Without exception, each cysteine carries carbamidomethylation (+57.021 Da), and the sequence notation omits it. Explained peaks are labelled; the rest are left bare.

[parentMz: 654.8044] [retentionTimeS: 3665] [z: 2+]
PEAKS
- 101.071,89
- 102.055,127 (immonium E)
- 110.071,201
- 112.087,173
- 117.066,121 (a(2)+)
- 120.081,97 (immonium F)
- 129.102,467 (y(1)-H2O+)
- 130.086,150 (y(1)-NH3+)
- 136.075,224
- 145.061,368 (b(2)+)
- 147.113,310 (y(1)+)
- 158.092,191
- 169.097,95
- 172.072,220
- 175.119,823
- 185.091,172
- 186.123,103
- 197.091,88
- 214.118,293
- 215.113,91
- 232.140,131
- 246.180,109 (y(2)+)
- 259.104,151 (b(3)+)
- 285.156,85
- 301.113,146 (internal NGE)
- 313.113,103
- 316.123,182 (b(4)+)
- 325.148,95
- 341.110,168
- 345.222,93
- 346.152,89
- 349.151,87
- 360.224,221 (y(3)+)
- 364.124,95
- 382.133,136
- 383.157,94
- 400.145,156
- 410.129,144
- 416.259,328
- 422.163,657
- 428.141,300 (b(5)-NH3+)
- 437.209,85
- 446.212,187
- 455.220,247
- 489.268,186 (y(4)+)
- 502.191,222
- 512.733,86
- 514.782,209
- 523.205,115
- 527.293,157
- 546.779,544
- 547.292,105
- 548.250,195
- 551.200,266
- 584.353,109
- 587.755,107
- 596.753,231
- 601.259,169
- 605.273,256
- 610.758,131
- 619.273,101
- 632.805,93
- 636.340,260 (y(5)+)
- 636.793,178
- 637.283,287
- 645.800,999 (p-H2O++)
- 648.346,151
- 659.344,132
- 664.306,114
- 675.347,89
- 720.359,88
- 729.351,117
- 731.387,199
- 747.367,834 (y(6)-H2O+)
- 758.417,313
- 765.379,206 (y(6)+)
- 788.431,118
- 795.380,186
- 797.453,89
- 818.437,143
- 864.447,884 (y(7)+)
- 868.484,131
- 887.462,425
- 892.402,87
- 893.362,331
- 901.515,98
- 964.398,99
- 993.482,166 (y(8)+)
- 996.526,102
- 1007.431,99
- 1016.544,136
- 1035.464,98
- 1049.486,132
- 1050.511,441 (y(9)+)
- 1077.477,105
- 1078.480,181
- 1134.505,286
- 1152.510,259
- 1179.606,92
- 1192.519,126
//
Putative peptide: SGNGEVT(fo)FENVK (highly likely, 90%)
Modifications: formylation on T7
Calculated mass: 1307.5994 Da
Precursor error: -3.9 ppm
Intensity explained: 33%
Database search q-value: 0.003
Protein's organism: Mus musculus
Observed mass: 1307.594 Da
Residues whose order the peaks leave open: S1-G2

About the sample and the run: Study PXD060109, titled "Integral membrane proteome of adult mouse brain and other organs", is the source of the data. The material is from Mus musculus. Conditions of this sample: genotype: wild type; material: heart; extract: integral membrane fraction (carbonate-extracted); time: adult. Digestion protease: trypsin.